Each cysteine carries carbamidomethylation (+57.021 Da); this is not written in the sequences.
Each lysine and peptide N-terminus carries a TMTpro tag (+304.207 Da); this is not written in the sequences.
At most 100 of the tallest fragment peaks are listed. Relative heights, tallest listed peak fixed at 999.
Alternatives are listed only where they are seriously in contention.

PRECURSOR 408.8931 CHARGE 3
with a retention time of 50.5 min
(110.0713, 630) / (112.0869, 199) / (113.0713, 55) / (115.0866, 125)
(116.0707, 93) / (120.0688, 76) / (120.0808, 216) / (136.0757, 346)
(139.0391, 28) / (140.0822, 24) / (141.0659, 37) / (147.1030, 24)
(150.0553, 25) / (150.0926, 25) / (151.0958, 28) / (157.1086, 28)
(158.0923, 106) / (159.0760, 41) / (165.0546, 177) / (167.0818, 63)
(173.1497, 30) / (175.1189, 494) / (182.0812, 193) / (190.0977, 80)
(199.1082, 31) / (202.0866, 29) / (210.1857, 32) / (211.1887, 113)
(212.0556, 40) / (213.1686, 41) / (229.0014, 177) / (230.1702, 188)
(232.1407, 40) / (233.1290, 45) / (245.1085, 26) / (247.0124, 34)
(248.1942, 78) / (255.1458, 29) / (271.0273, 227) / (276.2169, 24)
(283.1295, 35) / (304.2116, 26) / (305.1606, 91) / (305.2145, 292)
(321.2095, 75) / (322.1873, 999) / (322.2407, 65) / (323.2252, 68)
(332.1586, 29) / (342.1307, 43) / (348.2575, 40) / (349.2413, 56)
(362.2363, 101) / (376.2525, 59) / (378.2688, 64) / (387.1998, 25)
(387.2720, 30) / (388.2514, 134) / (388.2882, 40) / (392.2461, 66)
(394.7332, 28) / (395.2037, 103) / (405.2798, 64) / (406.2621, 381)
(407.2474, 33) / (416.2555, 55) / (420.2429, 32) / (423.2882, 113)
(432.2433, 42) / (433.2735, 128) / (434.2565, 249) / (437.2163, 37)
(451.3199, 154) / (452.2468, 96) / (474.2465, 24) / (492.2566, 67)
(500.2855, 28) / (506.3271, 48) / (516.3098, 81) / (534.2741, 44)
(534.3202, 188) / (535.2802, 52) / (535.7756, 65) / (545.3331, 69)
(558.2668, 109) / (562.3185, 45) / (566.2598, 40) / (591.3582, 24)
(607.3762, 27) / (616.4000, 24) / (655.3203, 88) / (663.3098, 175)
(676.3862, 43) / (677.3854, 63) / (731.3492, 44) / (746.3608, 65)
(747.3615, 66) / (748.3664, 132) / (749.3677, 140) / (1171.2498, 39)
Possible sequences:
#1 TRPEDFR 99%
Mods: only the fixed ones
Molecular formula: C47[13C]7H86N14[15N]2O16
Bonds covered: 6 of 6
Protein's organism: Homo sapiens
Observed mass: 1223.657 Da
Order taken from the database: none
Explained peaks: 112.0869 = R-NH3 immonium | 120.0808 = F immonium | 157.1086 = y1-H2O | 158.0923 = y1-NH3 | 175.1189 = y1 | 305.1606 = y2-NH3 | 305.2145 = whole tag | 321.2095 = b3-H2O^2 | 322.1873 = y2 | 332.1586 = y5^2 | 342.1307 = int PED | 378.2688 = a1 | 394.7332 = b4^2 | 406.2621 = b1 | 437.2163 = y3 | 452.2468 = b5^2 | 545.3331 = b2-NH3 | 566.2598 = y4 | 663.3098 = y5

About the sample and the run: The sample derives from Homo sapiens. Digestion was done with trypsin. Acquired on Orbitrap Exploris 480 with HCD.